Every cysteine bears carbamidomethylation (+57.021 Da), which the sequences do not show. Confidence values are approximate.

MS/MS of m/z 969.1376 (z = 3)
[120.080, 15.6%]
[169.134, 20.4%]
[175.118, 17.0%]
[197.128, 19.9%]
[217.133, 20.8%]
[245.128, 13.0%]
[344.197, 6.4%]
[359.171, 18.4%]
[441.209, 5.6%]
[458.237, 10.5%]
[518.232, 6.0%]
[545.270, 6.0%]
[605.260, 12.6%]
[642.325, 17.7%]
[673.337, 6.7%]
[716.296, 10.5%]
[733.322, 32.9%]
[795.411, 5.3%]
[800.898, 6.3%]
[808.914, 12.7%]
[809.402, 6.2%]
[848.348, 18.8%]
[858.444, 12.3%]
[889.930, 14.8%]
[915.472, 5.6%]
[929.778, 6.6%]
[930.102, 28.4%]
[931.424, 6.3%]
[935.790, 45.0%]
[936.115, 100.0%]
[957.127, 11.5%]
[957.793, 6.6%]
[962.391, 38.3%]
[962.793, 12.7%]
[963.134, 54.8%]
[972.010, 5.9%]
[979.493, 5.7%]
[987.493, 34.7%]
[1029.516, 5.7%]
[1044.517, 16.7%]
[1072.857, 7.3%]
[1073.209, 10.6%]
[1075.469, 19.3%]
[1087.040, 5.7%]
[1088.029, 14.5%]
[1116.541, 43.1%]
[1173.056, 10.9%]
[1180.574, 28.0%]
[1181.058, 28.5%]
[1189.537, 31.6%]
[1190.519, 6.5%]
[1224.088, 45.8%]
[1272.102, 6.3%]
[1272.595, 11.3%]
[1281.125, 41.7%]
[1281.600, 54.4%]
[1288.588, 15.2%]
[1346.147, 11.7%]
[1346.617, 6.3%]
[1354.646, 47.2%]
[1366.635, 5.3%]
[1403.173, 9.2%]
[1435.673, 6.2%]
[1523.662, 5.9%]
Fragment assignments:
m/z 175.118: y_1+ +R
m/z 518.232: y_5+
m/z 605.260: y_6+ +S
m/z 733.322: y_7+ +Q
m/z 848.348: y_8+ +D
m/z 962.391: y_9+ +N
m/z 1075.469: y_10+ +L
m/z 1189.537: y_11+ +N
m/z 1288.588: y_12+ +V
m/z 1435.673: y_13+ +F
m/z 987.493: y_18++
m/z 1044.517: y_19++ +N
m/z 1088.029: y_20++ +S
m/z 1116.541: y_21++ +G
m/z 1180.574: y_22++ +Q
m/z 1224.088: y_23++ +S
m/z 1281.125: y_24++ +N
m/z 1354.646: y_25++ +F
m/z 1403.173: y_26++ +P
m/z 197.128: b_2+ +VP
m/z 344.197: b_3+ +F
m/z 458.237: b_4+ +N
m/z 545.270: b_5+ +S
m/z 673.337: b_6+ +Q
m/z 931.424: b_9+ +GSN
m/z 642.325: b_12++ +PVR
m/z 808.914: b_15++ +VSF
m/z 858.444: b_16++ +V
m/z 915.472: b_17++ +N
m/z 972.010: b_18++ +L
m/z 716.296: y_7-NH3+
m/z 1272.102: y_24-H2O++
m/z 1272.595: y_24-NH3++
m/z 1346.147: y_25-NH3++
m/z 441.209: b_4-NH3+
m/z 169.134: a_2+
m/z 962.793: p-H2O+++
m/z 963.134: p-NH3+++
m/z 217.133: internal PF-CO
m/z 245.128: internal PF
m/z 359.171: internal PFN
m/z 120.080: F immonium
ID: VPFNSQGSNPVRVSFVNLNDQSGNGDR as its M+1 isotope
Match confidence: 90%
Modified residues: none | Theoretical neutral mass: 2903.3910 Da | Matched intensity: 67% | Bonds covered: 20 of 26 | From protein: WD repeat-containing protein 20 (WDR20, Q8TBZ3) | Position in protein: 38-64 | Organism: Homo sapiens | Observed mass: 2904.391 Da (M+1 peak) | Stretches of unproven order: P10-R12, V13-S14, G23-D26

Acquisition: Organism of origin: Homo sapiens. Protein cleavage by trypsin. Fragmentation mode: HCD.